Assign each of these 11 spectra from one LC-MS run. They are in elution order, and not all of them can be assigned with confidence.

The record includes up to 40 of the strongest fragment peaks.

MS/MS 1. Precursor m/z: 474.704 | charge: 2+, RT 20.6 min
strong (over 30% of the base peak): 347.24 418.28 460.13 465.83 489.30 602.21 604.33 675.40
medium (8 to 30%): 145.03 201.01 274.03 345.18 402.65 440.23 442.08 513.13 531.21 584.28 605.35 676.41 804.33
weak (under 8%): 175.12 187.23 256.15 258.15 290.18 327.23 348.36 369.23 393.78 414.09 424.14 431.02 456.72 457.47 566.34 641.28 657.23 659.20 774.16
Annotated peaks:
mz,ion
145.03,b2
175.12,y1
256.15,b3-H2O
274.03,b3
290.18,y2
327.23,b4-H2O
345.18,b4
347.24,y3
402.65,y8^2+
418.28,y4
442.08,b5-H2O
460.13,b5
465.83,p-H2O^2+
489.30,y5
513.13,b6-H2O
531.21,b6
584.28,b7-H2O
602.21,b7
604.33,y6
605.35,y6 13C
641.28,b8-H2O
657.23,y7-H2O
659.20,b8
675.40,y7
676.41,y7 13C
774.16,b9
804.33,y8
Top candidate: SGEADAAGDR
P(correct): 99%
Mods: none | Explained intensity: 92% | Precursor neutral mass: 947.393 Da | Peptide ends: one end was not made by the enzyme

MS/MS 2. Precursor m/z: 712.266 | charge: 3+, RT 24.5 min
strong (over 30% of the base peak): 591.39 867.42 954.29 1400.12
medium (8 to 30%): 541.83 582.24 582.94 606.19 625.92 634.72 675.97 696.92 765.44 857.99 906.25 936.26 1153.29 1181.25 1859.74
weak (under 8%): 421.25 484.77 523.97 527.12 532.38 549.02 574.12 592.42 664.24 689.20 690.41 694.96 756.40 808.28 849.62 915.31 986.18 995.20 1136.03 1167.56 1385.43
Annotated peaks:
mz,ion
421.25,y3
484.77,b7^2+
527.12,y9^2+
541.83,b8^2+
549.02,y4
574.12,b4-H2O
582.24,b9-H2O^2+
591.39,b9^2+
606.19,y5
625.92,b10-H2O^2+
634.72,b10^2+
664.24,y11^2+
756.40,b12-H2O^2+
765.44,b12^2+
808.28,b6
857.99,b14^2+
867.42,y7
906.25,b15-H2O^2+ or b15-NH3^2+
915.31,b15^2+
936.26,y8-H2O
954.29,y8
995.20,b16^2+
1167.56,y10
1181.25,b9
1859.74,y15
Top candidate: C(+57.02)DC(+57.02)RN(+0.98)TC(+57.02)NVSC(+57.02)TGQNC(+57.02)K
P(correct): 90%
Mods: carbamidomethylation on C1, carbamidomethylation on C3, deamidation on N5, carbamidomethylation on C7, carbamidomethylation on C11 and carbamidomethylation on C16 | Explained intensity: 71% | Species: Nephila pilipes | Precursor neutral mass: 2133.776 Da

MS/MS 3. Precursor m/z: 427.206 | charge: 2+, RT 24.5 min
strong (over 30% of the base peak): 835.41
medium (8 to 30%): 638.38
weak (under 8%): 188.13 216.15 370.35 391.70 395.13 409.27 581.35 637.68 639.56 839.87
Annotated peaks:
mz,ion
188.13,a2
216.15,b2
638.38,y6
639.56,y6 13C
Top candidate: NTGN(+0.98)AFTK
P(correct): 85%
Mods: deamidation on N4 | Explained intensity: 17% | Species: Nephila pilipes | Precursor neutral mass: 852.397 Da

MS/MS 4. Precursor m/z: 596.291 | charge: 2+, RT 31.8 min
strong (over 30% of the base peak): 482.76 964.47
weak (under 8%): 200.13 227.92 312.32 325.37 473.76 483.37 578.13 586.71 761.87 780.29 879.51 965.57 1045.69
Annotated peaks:
mz,ion
200.13,a2
227.92,b2
482.76,y12^2+
964.47,y12
965.57,y12 13C
Top candidate: NIPSGGGSGGGGFK
P(correct): 85%
Mods: none | Explained intensity: 90% | Species: Nephila pilipes | Precursor neutral mass: 1190.567 Da | Peptide ends: one end was not made by the enzyme

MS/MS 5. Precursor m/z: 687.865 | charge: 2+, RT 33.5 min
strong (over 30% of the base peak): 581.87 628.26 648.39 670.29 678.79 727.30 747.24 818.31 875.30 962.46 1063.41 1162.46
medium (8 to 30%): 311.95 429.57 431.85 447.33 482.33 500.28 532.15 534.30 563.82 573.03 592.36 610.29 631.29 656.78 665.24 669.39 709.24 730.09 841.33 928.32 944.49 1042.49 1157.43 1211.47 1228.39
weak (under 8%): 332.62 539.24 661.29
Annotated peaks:
mz,ion
311.95,b3
447.33,y4
482.33,b5-H2O
500.28,b5
532.15,y11^2+
534.30,y5
539.24,b6-H2O
581.87,y12^2+
610.29,b7-H2O
628.26,b7
631.29,y6-NH3
648.39,y6
678.79,p-H2O^2+
709.24,b8-H2O
727.30,b8
747.24,y7
818.31,y8
841.33,b9
875.30,y9
928.32,b10
962.46,y10
1042.49,b11
1063.41,y11
1157.43,b12
1162.46,y12
1211.47,b13-NH3
1228.39,b13
Top candidate: VLVTSGAVNSNN(+0.98)AK
P(correct): 80%
Competing matches: VLVTSGAVNSN(+0.98)NAK, 20%
Positional isomers that this scan does not fully resolve.
Species: Nephila pilipes | Precursor neutral mass: 1373.715 Da

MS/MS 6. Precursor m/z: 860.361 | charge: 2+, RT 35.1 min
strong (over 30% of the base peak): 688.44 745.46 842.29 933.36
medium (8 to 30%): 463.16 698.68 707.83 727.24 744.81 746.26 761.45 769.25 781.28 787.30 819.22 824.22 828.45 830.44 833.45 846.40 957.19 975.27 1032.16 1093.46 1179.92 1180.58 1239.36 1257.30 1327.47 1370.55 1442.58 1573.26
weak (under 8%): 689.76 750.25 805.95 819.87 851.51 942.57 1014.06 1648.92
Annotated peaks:
mz,ion
463.16,y4
688.44,y6
707.83,y13^2+
727.24,y7-H2O
745.46,y7
769.25,b7-H2O
781.28,y14^2+
787.30,b7
828.45,y8-H2O
846.40,y8
851.51,p-H2O^2+
933.36,y9
957.19,b9-H2O
975.27,b9
1032.16,b10
1093.46,y10
1180.58,y11
1239.36,b12-H2O
1257.30,b12
1327.47,y12
1442.58,b14
1648.92,y15
Top candidate: ASFSM(+15.99)SC(+57.02)STGPQGQMK
P(correct): 99%
Mods: oxidation on M5 and carbamidomethylation on C7 | Explained intensity: 58% | Species: Nephila pilipes | Precursor neutral mass: 1718.707 Da | Peptide ends: one end was not made by the enzyme

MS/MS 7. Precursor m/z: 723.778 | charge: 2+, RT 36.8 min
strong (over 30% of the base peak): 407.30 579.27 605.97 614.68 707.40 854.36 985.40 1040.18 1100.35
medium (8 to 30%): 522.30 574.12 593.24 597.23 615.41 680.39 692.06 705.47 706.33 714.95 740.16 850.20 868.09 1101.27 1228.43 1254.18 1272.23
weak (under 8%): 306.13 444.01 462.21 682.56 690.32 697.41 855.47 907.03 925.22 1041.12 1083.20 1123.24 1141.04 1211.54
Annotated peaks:
mz,ion
306.13,y2
407.30,y3
444.01,b4-H2O
462.21,b4
522.30,y4
579.27,y5
593.24,b5
605.97,y10-H2O^2+
614.68,y10^2+
680.39,y11^2+
690.32,y6-NH3
707.40,y6
714.95,p-H2O^2+
740.16,b6
850.20,b7-H2O
854.36,y7
855.47,y7 13C
868.09,b7
925.22,b8
985.40,y8
1040.18,b9
1041.12,b9 13C
1083.20,y9-NH3
1100.35,y9
1101.27,y9 13C
1123.24,b10-H2O
1211.54,y10-NH3
1228.43,y10
1272.23,b11
Top candidate: SMQDMM(+15.99)QGDTMR
P(correct): 99%
Mods: oxidation on M6 | Explained intensity: 84% | Species: Nephila pilipes | Precursor neutral mass: 1445.541 Da | Peptide ends: one end was not made by the enzyme

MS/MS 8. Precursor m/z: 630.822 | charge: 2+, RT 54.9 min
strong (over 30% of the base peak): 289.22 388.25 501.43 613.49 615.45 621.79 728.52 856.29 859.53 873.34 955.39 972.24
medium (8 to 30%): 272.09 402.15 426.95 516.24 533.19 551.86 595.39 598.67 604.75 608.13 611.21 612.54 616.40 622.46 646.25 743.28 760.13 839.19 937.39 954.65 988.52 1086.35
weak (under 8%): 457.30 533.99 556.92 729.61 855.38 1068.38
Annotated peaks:
mz,ion
272.09,y2-NH3
289.22,y2
388.25,y3
402.15,b4
501.43,y4
516.24,b5-NH3
533.19,b5
533.99,b5 13C
551.86,y9^2+
595.39,y10^2+
615.45,y5
616.40,y5 13C
621.79,p-H2O^2+
646.25,b6
728.52,y6
729.61,y6 13C
743.28,b7-NH3
760.13,b7
855.38,b8-H2O
859.53,y7
873.34,b8
972.24,b9
988.52,y8
1068.38,b10-H2O
1086.35,b10
Top candidate: ASNEMLNLVNR
P(correct): 99%
Mods: none | Explained intensity: 72% | Species: Nephila pilipes | Precursor neutral mass: 1259.629 Da | Peptide ends: one end was not made by the enzyme

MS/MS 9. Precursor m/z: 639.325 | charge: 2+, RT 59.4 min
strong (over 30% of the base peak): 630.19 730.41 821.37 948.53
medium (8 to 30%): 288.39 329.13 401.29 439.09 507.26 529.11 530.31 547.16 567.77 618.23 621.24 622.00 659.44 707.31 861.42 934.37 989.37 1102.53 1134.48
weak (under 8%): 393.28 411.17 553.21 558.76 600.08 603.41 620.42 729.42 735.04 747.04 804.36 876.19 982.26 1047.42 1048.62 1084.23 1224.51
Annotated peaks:
mz,ion
393.28,y3
411.17,y7^2+
439.09,b4-H2O
507.26,y4
553.21,b5-H2O
603.41,y5-NH3
620.42,y5
630.19,p-H2O^2+
707.31,y6
804.36,y7-NH3
821.37,y7
934.37,y8
1047.42,y9
Top candidate: Q(+0.98)TLINSINDMK
P(correct): 95%
Mods: deamidation on Q1 | Explained intensity: 38% | Species: Nephila pilipes | Precursor neutral mass: 1276.635 Da

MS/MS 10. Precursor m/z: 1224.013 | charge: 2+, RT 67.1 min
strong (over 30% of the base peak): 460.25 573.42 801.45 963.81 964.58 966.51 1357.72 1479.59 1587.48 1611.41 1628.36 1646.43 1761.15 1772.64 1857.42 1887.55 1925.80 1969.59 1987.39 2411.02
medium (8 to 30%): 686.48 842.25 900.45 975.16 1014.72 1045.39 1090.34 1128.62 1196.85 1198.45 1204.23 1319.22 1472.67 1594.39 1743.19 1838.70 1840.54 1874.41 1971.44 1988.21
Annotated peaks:
mz,ion
460.25,y4
573.42,y5
686.48,y6
801.45,y7
842.25,b8-H2O
900.45,y8
975.16,b9
1014.72,y9
1045.39,y19^2+
1090.34,b10
1128.62,y10
1204.23,b11
1319.22,b12
1357.72,y12
1472.67,y13
1587.48,y14
1646.43,b15
1772.64,y16
1874.41,b17
1887.55,y17
1969.59,b18-H2O
Top candidate: DNQSDN(+0.98)GQDDNDNNVDILGDLR
P(correct): 85%
Mods: deamidation on N6 | Explained intensity: 49% | Species: Nephila pilipes | Precursor neutral mass: 2446.011 Da

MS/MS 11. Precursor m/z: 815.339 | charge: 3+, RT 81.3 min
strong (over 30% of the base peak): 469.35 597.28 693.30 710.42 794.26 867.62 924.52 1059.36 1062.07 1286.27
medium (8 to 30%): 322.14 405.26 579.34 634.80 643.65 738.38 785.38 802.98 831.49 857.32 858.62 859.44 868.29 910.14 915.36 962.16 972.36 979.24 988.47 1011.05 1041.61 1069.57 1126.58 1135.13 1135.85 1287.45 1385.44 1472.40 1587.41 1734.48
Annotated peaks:
mz,ion
322.14,y2
469.35,y3
597.28,y4
634.80,b12-H2O^2+
643.65,b12^2+
693.30,b13^2+
710.42,y5
785.38,b15-H2O^2+
794.26,b15^2+
857.32,y6
858.62,b16-H2O^2+
867.62,b16^2+
910.14,b8
915.36,b17-H2O^2+
924.52,b17^2+
972.36,y7
979.24,b9-H2O or b18-H2O^2+
988.47,b18^2+
1059.36,y8
1062.07,b19^2+
1126.58,b20-H2O^2+
1135.85,b20^2+
1286.27,b12
1287.45,b12 13C
1385.44,b13
1472.40,b14
1587.41,b15
1734.48,b16
Top candidate: TN(+0.98)GFMDDQSSSDVSDFLQFM(+15.99)R
P(correct): 85%
Competing matches: TNGFMDDQ(+0.98)SSSDVSDFLQFM(+15.99)R, 5%
Positional isomers that this scan does not fully resolve.
Mods: deamidation on N2 and oxidation on M20 | Explained intensity: 84% | Species: Nephila pilipes | Precursor neutral mass: 2442.995 Da

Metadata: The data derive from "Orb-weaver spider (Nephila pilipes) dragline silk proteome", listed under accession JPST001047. The sample comes from Nephila pilipes. Conditions of this sample: material: dragline silk. Digestion: trypsin. Instrument: LTQ Orbitrap. Fragments were measured at unit resolution, so match them within 0.5 m/z.